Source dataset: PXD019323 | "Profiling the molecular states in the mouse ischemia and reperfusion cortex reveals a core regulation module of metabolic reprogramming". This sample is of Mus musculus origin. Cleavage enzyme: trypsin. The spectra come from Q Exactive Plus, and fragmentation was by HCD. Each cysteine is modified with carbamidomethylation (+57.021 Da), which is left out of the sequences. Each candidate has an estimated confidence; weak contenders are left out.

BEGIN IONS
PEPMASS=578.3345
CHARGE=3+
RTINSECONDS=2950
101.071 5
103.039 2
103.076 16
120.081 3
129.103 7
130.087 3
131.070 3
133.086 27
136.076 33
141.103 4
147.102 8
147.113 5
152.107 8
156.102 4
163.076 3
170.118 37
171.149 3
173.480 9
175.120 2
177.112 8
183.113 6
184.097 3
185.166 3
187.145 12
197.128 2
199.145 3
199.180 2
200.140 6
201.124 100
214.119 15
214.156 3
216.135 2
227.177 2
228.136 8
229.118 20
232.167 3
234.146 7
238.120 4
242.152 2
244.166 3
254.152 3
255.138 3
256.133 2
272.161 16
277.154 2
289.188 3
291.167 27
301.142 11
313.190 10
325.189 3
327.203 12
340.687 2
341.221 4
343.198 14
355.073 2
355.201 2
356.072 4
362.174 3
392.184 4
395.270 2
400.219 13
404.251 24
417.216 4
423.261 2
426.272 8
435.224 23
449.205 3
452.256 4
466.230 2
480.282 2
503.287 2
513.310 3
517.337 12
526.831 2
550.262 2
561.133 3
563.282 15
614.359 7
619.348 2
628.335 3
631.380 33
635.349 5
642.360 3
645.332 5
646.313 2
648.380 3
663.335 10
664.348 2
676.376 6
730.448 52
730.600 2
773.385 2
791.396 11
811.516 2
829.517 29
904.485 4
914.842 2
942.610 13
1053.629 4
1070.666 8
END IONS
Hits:
1) DLYGK[+86.0368]QIVVNLLGSK (90%)
Chemical formula: C79H133N19O24; Error: +2.6 ppm; Intensity explained: 69%; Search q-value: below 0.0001; Organism: Mus musculus; Measured neutral mass: 1731.982 Da
Peaks accounted for: 201.12 (a2), 730.45 (y7), 631.38 (y6), 136.08 (imm Y), 829.52 (y8), 291.17 (y3), 404.25 (y4), 435.22 (internal YGK[+86.0368]), 229.12 (b2), 272.16 (internal GK[+86.0368]), 563.28 (internal YGK[+86.0368]Q), 214.12 (internal VN), 343.20 (internal K[+86.0368]Q), 942.61 (y9), 400.22 (internal GK[+86.0368]Q), 517.34 (y5), 327.20 (internal VNL), 791.40 (b6), 313.19 (internal VVN), 663.34 (b5), 228.14 (internal NL), 426.27 (internal IVVN), 1070.67 (y10), 129.10 (y1-H2O), 234.15 (y2), 614.36 (y6-NH3), 200.14 (internal NL-CO), 147.11 (y1), 645.33 (b5-H2O), 101.07 (imm Q), 904.49 (b7), 341.22 (internal QIV), 392.18 (b3), 1053.63 (y10-NH3), 214.16 (internal QI-CO), 171.15 (internal VV-CO), 199.15 (internal VV), 130.09 (y1-NH3), 244.17 (internal GK[+86.0368]-CO), 449.21 (b4), 277.15 (internal LY), 526.83 (y10-H2O 2+), 773.39 (b6-H2O), 199.18 (internal LL-CO), 227.18 (internal LL), 646.31 (b5-NH3), 216.14 (y2-H2O), 242.15 (internal QI)